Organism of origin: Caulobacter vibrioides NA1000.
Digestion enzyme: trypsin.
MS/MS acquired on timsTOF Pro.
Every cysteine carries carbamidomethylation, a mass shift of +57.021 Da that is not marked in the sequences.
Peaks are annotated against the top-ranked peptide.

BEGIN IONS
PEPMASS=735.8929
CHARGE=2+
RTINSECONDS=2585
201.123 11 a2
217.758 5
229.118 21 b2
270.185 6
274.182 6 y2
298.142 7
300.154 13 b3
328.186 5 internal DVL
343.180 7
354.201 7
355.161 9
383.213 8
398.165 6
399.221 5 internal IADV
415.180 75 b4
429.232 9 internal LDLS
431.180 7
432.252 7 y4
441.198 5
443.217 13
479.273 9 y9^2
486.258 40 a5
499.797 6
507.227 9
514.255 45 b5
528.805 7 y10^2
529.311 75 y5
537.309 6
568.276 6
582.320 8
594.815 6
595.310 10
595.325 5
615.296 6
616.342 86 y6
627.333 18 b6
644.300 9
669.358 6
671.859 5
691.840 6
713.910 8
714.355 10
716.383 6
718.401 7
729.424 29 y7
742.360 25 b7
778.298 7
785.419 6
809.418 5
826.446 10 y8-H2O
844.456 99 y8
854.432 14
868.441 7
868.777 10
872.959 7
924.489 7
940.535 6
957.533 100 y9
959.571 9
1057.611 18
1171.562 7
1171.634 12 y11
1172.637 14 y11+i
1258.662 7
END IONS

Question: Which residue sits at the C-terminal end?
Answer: Arginine, R.

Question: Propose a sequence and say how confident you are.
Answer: DIADVLDLSPGTVR (confidence 0.99)

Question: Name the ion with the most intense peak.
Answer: The identity of the m/z 957.533 peak is y9: the last 9 residues (LDLSPGTVR), charge 1+.